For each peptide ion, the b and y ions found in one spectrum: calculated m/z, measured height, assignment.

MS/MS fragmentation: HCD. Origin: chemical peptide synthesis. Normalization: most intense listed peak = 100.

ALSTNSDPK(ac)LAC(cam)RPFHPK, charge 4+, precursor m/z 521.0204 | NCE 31
147.113	6	y1
185.128	14	b2
244.166	31	y2
272.160	1	b3
464.924	62	y11^3
471.242	3	y7^2
487.251	3	b5
503.266	1	y12^3
506.761	13	y8^2
563.303	25	y9^2
625.346	3	y5
648.356	14	y10^2
689.310	3	b7
696.882	100	y11^2
754.396	11	y12^2
781.447	2	y6
797.912	10	y13^2
854.933	13	y14^2
1012.515	5	y8
1125.599	3	y9

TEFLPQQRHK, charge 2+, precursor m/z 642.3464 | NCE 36
147.113	3	y1
231.098	81	b2
284.172	2	y2
378.166	35	b3
397.225	15	y6^2
440.273	2	y3
453.767	3	y7^2
527.301	3	y8^2
696.390	6	y5
793.443	100	y6
906.527	12	y7
1053.595	13	y8

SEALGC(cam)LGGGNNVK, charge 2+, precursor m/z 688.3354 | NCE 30
147.113	14	y1
217.082	48	b2
246.181	2	y2
288.119	83	b3
360.224	2	y3
401.203	7	b4
458.225	3	b5
459.727	3	y9^2
488.237	2	y10^2
531.289	2	y5
544.779	2	y11^2
580.298	3	y12^2
588.310	13	y6
645.331	66	y7
758.416	40	y8
918.446	30	y9
975.468	100	y10
1088.552	21	y11
1159.589	13	y12

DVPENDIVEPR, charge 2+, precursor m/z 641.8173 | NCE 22
215.103	3	b2
272.172	3	y2
401.214	2	y3
500.283	2	y4
534.770	100	y9^2
842.437	2	y7
1068.532	7	y9

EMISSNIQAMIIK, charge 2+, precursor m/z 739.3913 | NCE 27
147.113	11	y1
260.197	15	y2
261.090	61	b2
373.281	11	y3
374.174	10	b3
461.206	3	b4
504.321	10	y4
552.808	3	y10^2
575.359	17	y5
609.350	8	y11^2
662.281	2	b6
703.417	34	y6
775.365	3	b7
816.501	20	y7
930.544	26	y8
1017.576	38	y9
1104.608	100	y10
1217.692	29	y11

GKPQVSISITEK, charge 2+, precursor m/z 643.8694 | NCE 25
147.113	2	y1
186.124	12	b2
377.203	2	y3
510.303	2	b5
551.311	100	y10^2
577.319	2	y5
777.435	7	y7
876.504	7	y8
1004.562	2	y9
1101.615	20	y10

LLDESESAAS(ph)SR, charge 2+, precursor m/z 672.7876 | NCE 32
175.119	46	y1
227.175	100	b2
262.151	52	y2
342.202	89	b3
429.149	17	y3
471.245	17	b4
571.224	11	y5
658.256	48	y6
787.298	19	y7
874.330	58	y8
1003.373	44	y9
1118.400	63	y10

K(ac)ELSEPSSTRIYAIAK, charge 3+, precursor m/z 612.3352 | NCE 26
147.113	4	y1
218.150	5	y2
300.155	27	b2
413.239	10	b3
500.271	1	b4
603.846	34	y11^2
629.314	3	b5
668.367	11	y12^2
711.883	46	y13^2
752.886	3	b13^2
768.425	100	y14^2
809.428	1	b14^2
832.946	22	y15^2
1206.684	2	y11

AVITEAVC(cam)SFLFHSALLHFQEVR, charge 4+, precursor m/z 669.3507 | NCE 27
171.113	68	b2
274.187	14	y2
284.197	23	b3
385.245	11	b4
403.230	4	y3
464.754	4	y7^2
514.287	8	b5
531.289	4	y4
532.960	4	y13^3
581.982	5	y14^3
610.993	9	y15^3
664.337	58	y16^3
668.860	14	y11^2
678.357	11	y5
697.359	31	y17^3
721.039	54	y18^3
742.394	18	y12^2
758.058	23	b20^3
764.053	45	y19^3
797.735	97	y20^3
798.936	10	y13^2
801.072	5	b21^3
815.416	14	y6
835.430	36	y21^3
872.470	15	y14^2
915.986	48	y15^2
928.500	6	y7
996.001	100	y16^2
1045.536	32	y17^2
1081.054	38	y18^2
1145.576	10	y19^2